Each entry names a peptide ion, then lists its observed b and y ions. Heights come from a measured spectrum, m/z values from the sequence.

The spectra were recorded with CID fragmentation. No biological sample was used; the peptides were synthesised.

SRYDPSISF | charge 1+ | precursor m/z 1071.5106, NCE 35
407.204 ... 2 b3
522.231 ... 100 b4
706.315 ... 1 b6
819.400 ... 3 b7
906.432 ... 3 b8

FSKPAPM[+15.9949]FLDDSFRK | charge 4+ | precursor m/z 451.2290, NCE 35
235.108 ... 6 b2
266.150 ... 2 b5(2+)
269.161 ... 31 y4(2+)
303.214 ... 2 y2
314.676 ... 9 b6(2+)
326.674 ... 23 y5(2+)
343.178 ... 2 y8(3+)
363.203 ... 3 b3
384.188 ... 3 y6(2+)
388.194 ... 14 b7(2+)
424.541 ... 98 y10(3+)
440.730 ... 13 y7(2+)
461.728 ... 2 b8(2+)
480.571 ... 13 y12(3+)
514.264 ... 59 y8(2+)
518.270 ... 3 b9(2+)
523.269 ... 68 y13(3+)
531.293 ... 22 b5
537.314 ... 2 y4
552.280 ... 100 y14(3+)
575.784 ... 11 b10(2+)
587.782 ... 16 y9(2+)
628.345 ... 2 b6
633.297 ... 8 b11(2+)
636.308 ... 16 y10(2+)
652.341 ... 2 y5
671.827 ... 2 y11(2+)
720.353 ... 81 y12(2+)
767.368 ... 3 y6
775.381 ... 3 b7

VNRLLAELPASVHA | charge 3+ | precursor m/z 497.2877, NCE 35
227.114 ... 3 y2
242.156 ... 2 b4(2+)
291.156 ... 53 y6(2+)
298.698 ... 2 b5(2+)
326.182 ... 2 y3
334.216 ... 2 b6(2+)
347.698 ... 8 y7(2+)
370.220 ... 2 b3
398.737 ... 14 b7(2+)
412.219 ... 6 y8(2+)
413.214 ... 5 y4
447.738 ... 8 y9(2+)
455.279 ... 75 b8(2+)
483.304 ... 9 b4
484.251 ... 10 y5
539.324 ... 3 b10(2+)
581.304 ... 100 y6
596.388 ... 5 b5
632.375 ... 3 b12(2+)
638.872 ... 2 y12(2+)
667.425 ... 3 b6
694.388 ... 5 y7
695.894 ... 3 y13(2+)
700.904 ... 6 b13(2+)
796.468 ... 12 b7
823.431 ... 3 y8
894.468 ... 1 y9
909.552 ... 19 b8

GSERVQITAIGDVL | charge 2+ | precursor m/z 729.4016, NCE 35
231.170 ... 2 y2
385.711 ... 5 b7(2+)
403.219 ... 6 y4
430.204 ... 1 b4
471.754 ... 3 b9(2+)
516.303 ... 9 y5
528.296 ... 10 b10(2+)
529.273 ... 5 b5
556.807 ... 6 b11(2+)
587.340 ... 6 y6
614.320 ... 23 b12(2+)
657.331 ... 9 b6
663.854 ... 100 b13(2+)
688.388 ... 13 y7
770.416 ... 21 b7
801.472 ... 5 y8
871.463 ... 12 b8
929.530 ... 3 y9
942.500 ... 20 b9
1055.584 ... 42 b10
1112.606 ... 3 b11
1227.633 ... 7 b12

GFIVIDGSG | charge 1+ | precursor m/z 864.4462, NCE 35
318.181 ... 12 b3
417.250 ... 31 b4
448.204 ... 10 y5
530.334 ... 31 b5
547.272 ... 9 y6
645.361 ... 25 b6
660.356 ... 5 y7
702.382 ... 22 b7
789.414 ... 100 b8

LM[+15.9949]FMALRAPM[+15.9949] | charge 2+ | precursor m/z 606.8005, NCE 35
261.127 ... 18 b2
263.106 ... 30 y2
334.143 ... 14 y3
408.195 ... 19 b3
475.751 ... 5 b8(2+)
476.741 ... 5 y8(2+)
490.244 ... 42 y4
524.278 ... 11 b9(2+)
539.236 ... 40 b4
550.258 ... 32 y9(2+)
674.365 ... 39 y6
723.357 ... 19 b6
805.406 ... 30 y7
879.458 ... 25 b7
950.495 ... 60 b8
952.474 ... 100 y8

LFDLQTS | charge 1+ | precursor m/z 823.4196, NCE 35
261.160 ... 2 b2
335.156 ... 6 y3
376.187 ... 18 b3
448.240 ... 4 y4
489.271 ... 21 b4
563.267 ... 4 y5
617.329 ... 100 b5
710.336 ... 3 y6
718.377 ... 77 b6

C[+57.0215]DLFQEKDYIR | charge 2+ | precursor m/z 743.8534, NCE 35
276.065 ... 12 b2
288.203 ... 3 y2
389.149 ... 30 b3
451.266 ... 35 y3
476.248 ... 2 y7(2+)
518.724 ... 2 b8(2+)
536.217 ... 5 b4
549.783 ... 13 y8(2+)
566.293 ... 23 y4
606.325 ... 100 y9(2+)
664.276 ... 11 b5
694.388 ... 26 y5
793.319 ... 5 b6
823.431 ... 30 y6
921.413 ... 2 b7
951.489 ... 33 y7
1036.440 ... 21 b8
1098.558 ... 28 y8
1199.504 ... 3 b9
1211.642 ... 5 y9
1312.588 ... 5 b10

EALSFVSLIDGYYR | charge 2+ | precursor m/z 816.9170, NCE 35
314.171 ... 2 b3
338.182 ... 12 y2
401.203 ... 3 b4
501.246 ... 8 y3
548.271 ... 8 b5
558.267 ... 39 y4
616.819 ... 2 y10(2+)
647.340 ... 24 b6
673.294 ... 68 y5
716.877 ... 14 y12(2+)
734.372 ... 6 b7
752.396 ... 2 y13(2+)
786.378 ... 66 y6
847.456 ... 16 b8
899.462 ... 28 y7
960.540 ... 25 b9
986.494 ... 100 y8
1075.567 ... 17 b10
1085.563 ... 48 y9
1132.589 ... 3 b11
1232.631 ... 15 y10
1295.652 ... 11 b12
1319.663 ... 17 y11
1432.747 ... 2 y12
1458.715 ... 5 b13

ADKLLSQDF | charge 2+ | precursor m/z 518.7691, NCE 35
166.086 ... 6 y1
187.071 ... 3 b2
281.113 ... 14 y2
315.166 ... 3 b3
409.172 ... 6 y3
425.737 ... 4 y7(2+)
428.250 ... 13 b4
436.230 ... 14 b8(2+)
483.251 ... 1 y8(2+)
496.204 ... 100 y4
541.334 ... 91 b5
609.288 ... 11 y5
628.366 ... 8 b6
722.372 ... 8 y6
756.425 ... 20 b7
850.467 ... 10 y7
871.452 ... 21 b8

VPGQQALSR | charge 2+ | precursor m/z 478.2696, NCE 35
197.128 ... 1 b2
262.151 ... 3 y2
375.235 ... 3 y3
382.208 ... 2 b4
428.735 ... 100 y8(2+)
446.272 ... 4 y4
574.331 ... 6 y5
702.389 ... 1 y6
759.411 ... 12 y7
856.464 ... 3 y8

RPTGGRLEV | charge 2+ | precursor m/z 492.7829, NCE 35
254.161 ... 3 b2
313.180 ... 7 b6(2+)
360.213 ... 7 y3
369.722 ... 8 b7(2+)
412.230 ... 11 b4
414.732 ... 8 y8(2+)
434.243 ... 100 b8(2+)
469.252 ... 7 b5
625.353 ... 7 b6
630.357 ... 1 y6
731.405 ... 3 y7
738.437 ... 13 b7
828.457 ... 11 y8
867.480 ... 3 b8

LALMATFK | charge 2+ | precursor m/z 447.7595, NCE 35
185.128 ... 35 b2
233.637 ... 1 y4(2+)
294.181 ... 2 y2
298.213 ... 12 b3
299.157 ... 2 y5(2+)
355.699 ... 13 y6(2+)
391.217 ... 3 y7(2+)
395.229 ... 5 y3
429.253 ... 9 b4
466.266 ... 12 y4
500.290 ... 2 b5
597.307 ... 27 y5
710.391 ... 100 y6
748.406 ... 2 b7
781.428 ... 11 y7

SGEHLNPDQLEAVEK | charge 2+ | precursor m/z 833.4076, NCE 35
276.155 ... 3 y2
375.224 ... 3 y3
411.162 ... 9 b4
446.261 ... 10 y4
466.240 ... 1 y8(2+)
489.717 ... 1 b9(2+)
524.246 ... 32 b5
546.259 ... 2 b10(2+)
575.304 ... 5 y5
610.781 ... 9 b11(2+)
638.289 ... 57 b6
646.299 ... 6 b12(2+)
688.388 ... 6 y6
695.833 ... 3 b13(2+)
696.859 ... 25 y12(2+)
735.342 ... 2 b7
760.355 ... 3 b14(2+)
761.381 ... 3 y13(2+)
789.892 ... 2 y14(2+)
816.446 ... 14 y7
850.369 ... 11 b8
931.473 ... 4 y8
978.428 ... 7 b9
1028.526 ... 100 y9
1091.512 ... 6 b10
1142.569 ... 71 y10
1220.554 ... 14 b11
1255.653 ... 19 y11
1291.591 ... 10 b12
1390.660 ... 16 b13
1392.712 ... 1 y12
1519.702 ... 6 b14